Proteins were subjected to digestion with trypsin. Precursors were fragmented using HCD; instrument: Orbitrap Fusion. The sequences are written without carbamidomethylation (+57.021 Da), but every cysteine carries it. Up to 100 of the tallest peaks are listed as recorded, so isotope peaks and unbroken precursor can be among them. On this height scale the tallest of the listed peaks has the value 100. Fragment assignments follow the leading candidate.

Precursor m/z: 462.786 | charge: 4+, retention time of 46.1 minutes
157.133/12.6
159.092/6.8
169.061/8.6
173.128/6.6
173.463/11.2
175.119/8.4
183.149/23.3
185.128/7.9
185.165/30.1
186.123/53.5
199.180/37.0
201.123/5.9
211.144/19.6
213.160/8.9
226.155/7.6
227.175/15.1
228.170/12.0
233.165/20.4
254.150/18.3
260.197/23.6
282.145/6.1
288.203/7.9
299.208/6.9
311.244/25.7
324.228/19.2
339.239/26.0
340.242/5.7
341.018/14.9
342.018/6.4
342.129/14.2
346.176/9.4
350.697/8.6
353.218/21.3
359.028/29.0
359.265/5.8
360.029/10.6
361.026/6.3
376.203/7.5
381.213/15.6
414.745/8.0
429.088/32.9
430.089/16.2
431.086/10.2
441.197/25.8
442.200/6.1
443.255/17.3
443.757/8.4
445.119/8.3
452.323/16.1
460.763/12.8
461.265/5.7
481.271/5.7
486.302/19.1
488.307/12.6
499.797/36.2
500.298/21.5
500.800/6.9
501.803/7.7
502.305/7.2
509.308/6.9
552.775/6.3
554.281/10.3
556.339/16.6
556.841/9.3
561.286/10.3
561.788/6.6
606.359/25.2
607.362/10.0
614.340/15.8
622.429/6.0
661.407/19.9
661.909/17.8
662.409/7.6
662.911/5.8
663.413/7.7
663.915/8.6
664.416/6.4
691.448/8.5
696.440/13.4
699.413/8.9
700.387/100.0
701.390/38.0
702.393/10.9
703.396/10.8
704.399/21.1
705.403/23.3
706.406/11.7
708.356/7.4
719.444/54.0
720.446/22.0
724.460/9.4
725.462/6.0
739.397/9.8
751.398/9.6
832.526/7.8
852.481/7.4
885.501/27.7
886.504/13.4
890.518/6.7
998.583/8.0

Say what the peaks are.
260.20 y2 +IK; 359.27 y3 +V; 488.31 y4 +E; 700.39 y6 +PD; 350.70 y6(2+); 414.75 y7(2+) +K; 885.50 y8 +G; 443.26 y8(2+); 998.58 y9 +L; 499.80 y9(2+); 556.34 y10(2+) +L; 661.41 y12(2+) +PL; 169.06 b2-18; 282.15 b3-18; 381.21 b4-18; 509.31 b5-18; 606.36 b6-18; 719.44 b7-18; 832.53 b8-18; 299.21 internal-LGK; 324.23 internal-PLL; 339.24 internal-KPL; 342.13 internal-PDE; 441.20 internal-PDEV; 452.32 internal-KPLL; 554.28 internal-PDEVI; 622.43 internal-PLLLGK; 340.24 internal-KPL M+1; 442.20 internal-PDEV M+1; 443.76 y8(2+) M+1; 500.30 y9(2+) M+1; 500.80 y9(2+) M+2; 556.84 y10(2+) M+1; 607.36 b6-18 M+1; 661.91 y12(2+) M+1; 662.41 y12(2+) M+2; 662.91 y12(2+) M+3; 701.39 y6 M+1; 702.39 y6 M+2; 720.45 b7-18 M+1; 886.50 y8 M+1

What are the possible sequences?
EGIVKPLLLGKPDEVIK
Assignment confidence: 0.99

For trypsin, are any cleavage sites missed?
Missed cleavages: none.